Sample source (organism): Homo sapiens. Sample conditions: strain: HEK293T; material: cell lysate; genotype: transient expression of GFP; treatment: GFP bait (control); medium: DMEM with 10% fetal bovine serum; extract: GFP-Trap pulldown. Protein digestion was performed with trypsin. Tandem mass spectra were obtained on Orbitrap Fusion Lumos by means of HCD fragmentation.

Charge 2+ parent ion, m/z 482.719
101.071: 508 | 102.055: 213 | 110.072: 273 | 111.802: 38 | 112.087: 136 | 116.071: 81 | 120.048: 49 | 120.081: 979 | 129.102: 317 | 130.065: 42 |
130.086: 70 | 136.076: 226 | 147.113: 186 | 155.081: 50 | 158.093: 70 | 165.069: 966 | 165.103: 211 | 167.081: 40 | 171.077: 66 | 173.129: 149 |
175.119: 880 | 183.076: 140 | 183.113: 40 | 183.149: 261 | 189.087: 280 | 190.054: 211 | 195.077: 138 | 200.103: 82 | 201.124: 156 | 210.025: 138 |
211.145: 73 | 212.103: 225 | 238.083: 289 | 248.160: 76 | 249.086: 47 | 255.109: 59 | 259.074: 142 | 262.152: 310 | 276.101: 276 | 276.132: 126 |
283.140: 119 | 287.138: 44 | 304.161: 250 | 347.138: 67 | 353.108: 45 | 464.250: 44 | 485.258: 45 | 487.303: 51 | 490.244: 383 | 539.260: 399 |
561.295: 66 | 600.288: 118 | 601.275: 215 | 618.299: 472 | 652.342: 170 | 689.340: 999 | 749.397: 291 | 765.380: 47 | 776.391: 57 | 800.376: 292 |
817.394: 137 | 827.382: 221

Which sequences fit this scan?
M[Oxidation]QAQWER
Estimated confidence: 99%
Next best: none in contention

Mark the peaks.
175.119 y1 +R
304.161 y2 +E
490.244 y3 +W
618.299 y4 +Q
689.340 y5 +A
817.394 y6 +Q
276.101 b2 +M[Oxidation]Q
347.138 b3 +A
158.093 y1-NH3
287.138 y2-NH3
600.288 y4-H2O
601.275 y4-NH3
800.376 y6-NH3
212.103 b2-CH4SO
259.074 b2-NH3
283.140 b3-CH4SO
120.048 a1
101.071 imm. Q
102.055 imm. E
112.087 imm. R-NH3

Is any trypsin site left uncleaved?
Zero missed sites.

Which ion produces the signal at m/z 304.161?
m/z: 304.161 | Ion: y2 | Description: the last 2 residues (ER), charge 1+

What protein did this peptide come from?
Scaffold attachment factor B1 (SAFB, Q15424), residues 633 to 639.